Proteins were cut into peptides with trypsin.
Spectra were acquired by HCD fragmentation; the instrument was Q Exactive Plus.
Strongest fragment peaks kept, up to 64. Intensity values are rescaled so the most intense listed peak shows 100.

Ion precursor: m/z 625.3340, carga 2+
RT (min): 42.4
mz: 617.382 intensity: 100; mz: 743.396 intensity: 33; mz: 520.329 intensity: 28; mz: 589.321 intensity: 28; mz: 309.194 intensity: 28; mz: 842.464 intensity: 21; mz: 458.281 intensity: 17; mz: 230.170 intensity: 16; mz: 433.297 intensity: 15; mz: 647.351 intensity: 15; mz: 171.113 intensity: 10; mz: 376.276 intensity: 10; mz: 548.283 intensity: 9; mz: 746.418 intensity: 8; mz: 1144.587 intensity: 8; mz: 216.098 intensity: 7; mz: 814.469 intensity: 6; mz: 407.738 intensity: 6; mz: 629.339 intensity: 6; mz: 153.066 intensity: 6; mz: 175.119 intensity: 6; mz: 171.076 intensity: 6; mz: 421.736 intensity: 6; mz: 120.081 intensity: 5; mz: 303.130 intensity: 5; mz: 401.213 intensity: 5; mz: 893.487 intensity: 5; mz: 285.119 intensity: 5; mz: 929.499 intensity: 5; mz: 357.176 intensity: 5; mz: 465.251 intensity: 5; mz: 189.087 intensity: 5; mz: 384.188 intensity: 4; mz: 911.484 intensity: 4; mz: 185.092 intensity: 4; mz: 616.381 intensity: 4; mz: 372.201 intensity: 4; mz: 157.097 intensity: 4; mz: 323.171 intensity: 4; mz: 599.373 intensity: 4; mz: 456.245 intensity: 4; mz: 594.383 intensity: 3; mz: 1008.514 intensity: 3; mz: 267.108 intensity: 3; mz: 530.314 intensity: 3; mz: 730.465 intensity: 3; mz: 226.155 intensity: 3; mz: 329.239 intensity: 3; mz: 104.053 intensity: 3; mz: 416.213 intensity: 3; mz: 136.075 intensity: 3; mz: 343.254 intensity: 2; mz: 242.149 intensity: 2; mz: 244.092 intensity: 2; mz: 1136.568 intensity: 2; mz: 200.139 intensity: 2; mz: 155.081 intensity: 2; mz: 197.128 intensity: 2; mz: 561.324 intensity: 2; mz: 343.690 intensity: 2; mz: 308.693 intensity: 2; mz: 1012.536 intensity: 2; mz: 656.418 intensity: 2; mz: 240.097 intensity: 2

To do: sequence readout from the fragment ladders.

In neutral form, the 2+ precursor at m/z 625.3340 has a mass of 1248.653 Da.

y ladder as read from the C-terminus, with water plus a proton (19.018) as the base:
y1 175.119: +156.101 = R
y3 401.213: +226.094 = a gap that fits E + P (order open)
y4 548.283: +147.070 = F
y5 647.351: +99.068 = V
y6 746.418: +99.067 = V
y7 893.487: +147.069 = F
y8 1008.514: +115.027 = D
y ion 1136.568: +128.054 = a gap that fits Q, or A + G (order open)
Final y -> MH+: 113.09 = L/I

b series, N-terminal residue first, counted from a proton (1.007):
b2 171.113: +170.106 = a gap that fits A + V, or G + L/I (order open)
b3 242.149: +71.036 = A
b4 357.176: +115.027 = D

Joining the ladders at b 171.113 and y 1136.568: 57.01 = G

That gives LGADFVVF[gap 226.094]R; these steps do not settle the rest. Mass does not tell L from I, so L stands for either.

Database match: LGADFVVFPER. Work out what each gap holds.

Gap 226.094 -> PE (226.095)
The whole peptide comes to 1248.650 Da, against 1248.653 measured.

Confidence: 99%
Interpreted peaks:
y5: 647.351
b2: 171.113
y4: 548.283
y6: 746.418
y5-H2O: 629.339
y1: 175.119
imm(F): 120.081
y3: 401.213
y7: 893.487
b4: 357.176
y3-NH3: 384.188
y8: 1008.514
b3: 242.149
y10: 1136.568